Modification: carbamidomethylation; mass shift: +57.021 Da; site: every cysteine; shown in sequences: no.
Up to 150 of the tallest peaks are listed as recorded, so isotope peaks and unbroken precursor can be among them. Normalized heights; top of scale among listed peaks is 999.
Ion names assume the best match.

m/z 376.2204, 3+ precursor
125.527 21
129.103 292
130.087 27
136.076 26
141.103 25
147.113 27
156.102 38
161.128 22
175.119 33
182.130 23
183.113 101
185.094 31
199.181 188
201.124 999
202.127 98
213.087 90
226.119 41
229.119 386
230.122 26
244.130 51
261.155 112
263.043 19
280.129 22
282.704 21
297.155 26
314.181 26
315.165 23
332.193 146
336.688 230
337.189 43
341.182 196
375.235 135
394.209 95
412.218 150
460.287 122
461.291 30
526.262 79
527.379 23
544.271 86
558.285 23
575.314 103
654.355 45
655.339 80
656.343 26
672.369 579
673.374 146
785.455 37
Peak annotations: 147.11: y1, 261.16: y2, 332.19: y3, 460.29: y4, 575.31: y5, 672.37: y6, 336.69: y6^2, 785.46: y7, 229.12: b2, 129.10: y1-18, 130.09: y1-17, 244.13: y2-17, 314.18: y3-18, 315.17: y3-17, 558.29: y5-17, 654.36: y6-18, 655.34: y6-17, 201.12: a2, 185.09: int. PD-28, 213.09: int. PD, 341.18: int. PDK, 412.22: int. PDKA, 526.26: int. PDKAN, 202.13: a2 isotope, 230.12: b2 isotope, 337.19: y6^2 isotope, 461.29: y4 isotope, 656.34: y6-17 isotope, 673.37: y6 isotope
Match: IDIIPDKANK
Certainty: almost certain
Calculated mass: 1125.6394 Da | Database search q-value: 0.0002 | Protein match: Heat shock protein 80 (hsp80, Q1K7L5) | Protein positions: 65-74 | Taxon: Neurospora crassa | Order taken from the database: I1-D2

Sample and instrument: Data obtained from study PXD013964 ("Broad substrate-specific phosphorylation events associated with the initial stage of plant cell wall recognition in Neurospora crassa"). Sample species: Neurospora crassa. Experimental condition: strain: FGSC 2489; genotype: wild type; medium: Vogel's salts, pre-grown on 2% sucrose; treatment: D-galacturonic acid + L-rhamnose; dose: 1 mM each; time: 2 minute. Proteolysis: trypsin. MS instrument: Q Exactive.